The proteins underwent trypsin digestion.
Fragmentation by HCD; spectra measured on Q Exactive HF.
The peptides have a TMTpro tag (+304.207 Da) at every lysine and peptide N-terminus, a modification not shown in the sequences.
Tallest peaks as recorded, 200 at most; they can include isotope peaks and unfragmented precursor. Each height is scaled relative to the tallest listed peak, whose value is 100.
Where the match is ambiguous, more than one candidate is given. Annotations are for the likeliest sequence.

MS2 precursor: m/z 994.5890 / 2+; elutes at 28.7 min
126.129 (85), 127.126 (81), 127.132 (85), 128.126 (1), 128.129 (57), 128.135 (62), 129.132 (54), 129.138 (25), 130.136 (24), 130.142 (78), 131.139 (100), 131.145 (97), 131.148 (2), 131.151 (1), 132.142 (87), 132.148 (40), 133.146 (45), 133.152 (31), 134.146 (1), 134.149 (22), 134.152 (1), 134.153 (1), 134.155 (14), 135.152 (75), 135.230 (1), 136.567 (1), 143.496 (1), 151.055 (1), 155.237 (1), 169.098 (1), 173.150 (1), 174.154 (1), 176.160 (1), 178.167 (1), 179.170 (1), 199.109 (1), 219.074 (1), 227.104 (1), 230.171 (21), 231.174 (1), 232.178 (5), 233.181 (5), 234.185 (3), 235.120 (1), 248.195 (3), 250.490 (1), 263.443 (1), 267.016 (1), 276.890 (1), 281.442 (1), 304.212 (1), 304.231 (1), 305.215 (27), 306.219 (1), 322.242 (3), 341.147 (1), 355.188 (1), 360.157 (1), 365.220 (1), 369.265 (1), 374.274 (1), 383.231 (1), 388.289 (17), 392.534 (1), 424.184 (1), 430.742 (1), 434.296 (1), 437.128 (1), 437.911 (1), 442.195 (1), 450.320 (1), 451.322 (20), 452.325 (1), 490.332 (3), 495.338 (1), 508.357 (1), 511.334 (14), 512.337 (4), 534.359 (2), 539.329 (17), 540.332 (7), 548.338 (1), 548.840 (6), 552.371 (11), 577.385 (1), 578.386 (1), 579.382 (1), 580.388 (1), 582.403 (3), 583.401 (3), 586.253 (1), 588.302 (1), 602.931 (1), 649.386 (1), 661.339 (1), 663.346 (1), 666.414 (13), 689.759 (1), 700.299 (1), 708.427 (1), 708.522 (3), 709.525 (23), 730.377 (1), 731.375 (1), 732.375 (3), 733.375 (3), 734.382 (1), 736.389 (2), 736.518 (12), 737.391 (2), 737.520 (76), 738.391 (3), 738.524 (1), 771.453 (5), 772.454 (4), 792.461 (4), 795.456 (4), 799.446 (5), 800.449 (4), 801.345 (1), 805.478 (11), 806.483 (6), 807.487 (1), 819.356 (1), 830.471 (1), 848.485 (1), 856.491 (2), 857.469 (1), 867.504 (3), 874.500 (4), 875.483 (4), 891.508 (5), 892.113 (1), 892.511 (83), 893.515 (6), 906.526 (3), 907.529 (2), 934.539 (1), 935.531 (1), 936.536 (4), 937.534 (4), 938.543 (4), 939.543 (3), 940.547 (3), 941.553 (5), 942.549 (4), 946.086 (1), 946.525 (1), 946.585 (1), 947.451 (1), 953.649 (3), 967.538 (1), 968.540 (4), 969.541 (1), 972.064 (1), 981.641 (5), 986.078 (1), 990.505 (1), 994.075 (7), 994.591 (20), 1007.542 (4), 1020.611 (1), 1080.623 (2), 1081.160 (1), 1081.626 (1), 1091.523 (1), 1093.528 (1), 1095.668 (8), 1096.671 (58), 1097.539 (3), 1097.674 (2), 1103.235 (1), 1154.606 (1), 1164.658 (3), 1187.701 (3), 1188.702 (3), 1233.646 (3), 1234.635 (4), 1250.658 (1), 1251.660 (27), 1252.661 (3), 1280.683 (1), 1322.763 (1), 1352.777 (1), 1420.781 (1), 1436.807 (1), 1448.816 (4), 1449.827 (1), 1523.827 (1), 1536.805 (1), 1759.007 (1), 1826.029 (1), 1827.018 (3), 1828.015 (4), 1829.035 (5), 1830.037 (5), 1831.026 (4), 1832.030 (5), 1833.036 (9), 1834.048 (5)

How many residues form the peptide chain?
A total of 9 residues.

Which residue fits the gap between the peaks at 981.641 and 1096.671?
Here the gap is 115.030, a match for aspartate (D) with its residue mass of 115.027.

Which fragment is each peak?
451.32 (y1 +K), 552.37 (y2 +T), 666.41 (y3 +N), 795.46 (y4 +E), 892.51 (y5 +P), 1007.54 (y6 +D), 1154.61 (y7 +F), 1251.66 (y8 +P), 737.52 (b1 +K), 981.64 (b3 +PF), 1096.67 (b4 +D), 548.84 (b4++), 1322.76 (b6 +PE), 1436.81 (b7 +N), 434.30 (y1-NH3), 534.36 (y2-H2O), 649.39 (y3-NH3), 874.50 (y5-H2O), 875.48 (y5-NH3), 990.51 (y6-NH3), 1233.65 (y8-H2O), 1234.64 (y8-NH3), 709.53 (a1), 953.65 (a3), 986.08 (prec-NH3++), 994.59 (prec++), 199.11 (int. PE-CO), 227.10 (int. PE), 341.15 (int. PEN), 360.16 (int. PFD), 442.20 (int. PENT), 586.25 (int. PFDPE), 700.30 (int. PFDPEN), 305.22 (whole tag), 126.13 (reporter ion), 127.13 (reporter ion), 127.13 (reporter ion), 128.13 (reporter ion), 128.13 (reporter ion), 128.14 (reporter ion), 129.13 (reporter ion), 129.14 (reporter ion), 130.14 (reporter ion), 130.14 (reporter ion), 131.14 (reporter ion), 131.15 (reporter ion), 131.15 (reporter ion), 131.15 (reporter ion), 132.14 (reporter ion), 132.15 (reporter ion), 133.15 (reporter ion), 133.15 (reporter ion), 134.15 (reporter ion), 134.15 (reporter ion), 134.15 (reporter ion), 134.15 (reporter ion), 134.16 (reporter ion), 135.15 (reporter ion), 306.22 (whole tag 13C), 452.33 (y1 13C), 738.52 (b1 13C), 893.52 (y5 13C), 1097.67 (b4 13C), 1252.66 (y8 13C)

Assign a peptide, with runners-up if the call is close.
KPFDPENTK
Confidence in the match: 99%

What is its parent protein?
Alpha-1-antitrypsin 1-5 (Serpina1e, Q00898), residues 214 to 222.

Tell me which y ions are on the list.
y1, y2, y3, y4, y5, y6, y7 and y8.

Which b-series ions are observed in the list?
b1, b3, b4, b6 and b7.